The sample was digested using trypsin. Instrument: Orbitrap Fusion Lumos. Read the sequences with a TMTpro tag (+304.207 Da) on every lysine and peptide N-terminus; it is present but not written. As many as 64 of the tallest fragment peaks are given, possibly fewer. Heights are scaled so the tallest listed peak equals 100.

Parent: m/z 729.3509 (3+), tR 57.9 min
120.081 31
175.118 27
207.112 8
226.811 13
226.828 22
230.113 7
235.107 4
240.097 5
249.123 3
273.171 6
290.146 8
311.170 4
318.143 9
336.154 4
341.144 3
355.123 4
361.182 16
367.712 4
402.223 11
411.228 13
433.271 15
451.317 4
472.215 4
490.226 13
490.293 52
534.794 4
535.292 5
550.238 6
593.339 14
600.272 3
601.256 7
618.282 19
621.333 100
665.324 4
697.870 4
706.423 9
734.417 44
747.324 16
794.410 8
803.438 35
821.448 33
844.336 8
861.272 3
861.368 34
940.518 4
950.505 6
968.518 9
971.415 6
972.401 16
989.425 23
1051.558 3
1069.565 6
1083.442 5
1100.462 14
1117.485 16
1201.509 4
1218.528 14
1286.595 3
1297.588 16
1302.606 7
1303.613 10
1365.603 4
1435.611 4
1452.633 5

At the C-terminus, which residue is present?
The residue is arginine (R).

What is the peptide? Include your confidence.
1. QGMISFTQQNEQEADR: very strong, 99%

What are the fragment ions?
175.12 y(1); 290.15 y(2); 361.18 y(3); 490.23 y(4); 618.28 y(5); 747.32 y(6); 861.37 y(7); 989.43 y(8); 1117.49 y(9); 1218.53 y(10); 1365.60 y(11); 1452.63 y(12); 433.27 b(1); 490.29 b(2); 621.33 b(3); 734.42 b(4); 821.45 b(5); 968.52 b(6); 1069.57 b(7); 472.22 y(4)-H2O; 600.27 y(5)-H2O; 601.26 y(5)-NH3; 844.34 y(7)-NH3; 971.42 y(8)-H2O; 972.40 y(8)-NH3; 1100.46 y(9)-NH3; 550.24 y(9)-H2O++; 1201.51 y(10)-NH3; 1435.61 y(12)-NH3; 803.44 b(5)-H2O; 950.51 b(6)-H2O; 1051.56 b(7)-H2O; 593.34 a(3); 706.42 a(4); 940.52 a(6); 207.11 internal SF-CO; 230.11 internal TQ; 235.11 internal SF; 249.12 internal FT; 318.14 internal SFT-H2O; 336.15 internal SFT; 120.08 immonium F

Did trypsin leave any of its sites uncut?
None present.

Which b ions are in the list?
b1, b2, b3, b4, b5, b6 and b7.